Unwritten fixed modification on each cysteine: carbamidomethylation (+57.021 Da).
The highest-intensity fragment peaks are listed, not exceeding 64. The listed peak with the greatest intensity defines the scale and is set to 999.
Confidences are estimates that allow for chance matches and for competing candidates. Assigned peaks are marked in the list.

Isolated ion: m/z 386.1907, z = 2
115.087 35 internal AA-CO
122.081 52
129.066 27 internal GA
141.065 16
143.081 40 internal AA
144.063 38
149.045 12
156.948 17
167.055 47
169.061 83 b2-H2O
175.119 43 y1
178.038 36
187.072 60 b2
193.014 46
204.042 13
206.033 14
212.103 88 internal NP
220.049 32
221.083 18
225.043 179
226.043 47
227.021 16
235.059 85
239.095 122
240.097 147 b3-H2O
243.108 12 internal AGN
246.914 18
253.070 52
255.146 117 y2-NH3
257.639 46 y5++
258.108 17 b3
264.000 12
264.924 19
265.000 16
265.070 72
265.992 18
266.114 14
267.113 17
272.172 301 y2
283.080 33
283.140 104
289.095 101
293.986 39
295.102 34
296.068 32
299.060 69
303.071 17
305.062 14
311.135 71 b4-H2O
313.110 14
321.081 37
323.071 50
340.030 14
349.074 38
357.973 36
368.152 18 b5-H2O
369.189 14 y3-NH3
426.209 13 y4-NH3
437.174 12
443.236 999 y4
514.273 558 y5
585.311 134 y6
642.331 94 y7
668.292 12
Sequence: EGAAGNPR (confidence 99%)
Theoretical neutral mass: 770.3671 Da | Share of listed intensity explained: 63% | Source protein: Adaptin ear-binding coat-associated protein 2 (NECAP2, Q9NVZ3) | Residues: 169-176 | Precursor neutral mass: 770.367 Da | Order not fixed by the main ion series: G5-N6

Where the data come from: Sample source (organism): Homo sapiens. The enzyme used for digestion was trypsin. Fragmentation mode: HCD.